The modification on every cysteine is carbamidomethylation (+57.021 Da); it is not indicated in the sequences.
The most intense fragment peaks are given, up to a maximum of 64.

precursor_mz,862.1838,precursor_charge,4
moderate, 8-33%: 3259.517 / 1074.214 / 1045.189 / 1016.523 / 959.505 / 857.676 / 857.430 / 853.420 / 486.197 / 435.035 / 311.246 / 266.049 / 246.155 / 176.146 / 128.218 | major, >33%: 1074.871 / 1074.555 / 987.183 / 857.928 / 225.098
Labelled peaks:
mz,ion
246.155,y2 +AR
959.505,y9
987.183,y26 3+
1045.189,y28 3+ +SS
1074.214,y29 3+ +S
225.098,b2 +SH
486.197,b5 +SSS
857.430,precursor-H2O 4+
857.676,precursor-NH3 4+
857.928,precursor-NH3 4+ isotope
1074.555,y29 3+ isotope
Likeliest peptide: SHSSSPQSVLWNRPQPSEDRLPSQQGLAEAR selected as M+1 (prob. 60%)
Observed mass: 3444.706 Da (M+1 peak)

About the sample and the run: Taxonomy: Homo sapiens. For digestion, trypsin was used. The technique used to fragment the peptides was HCD.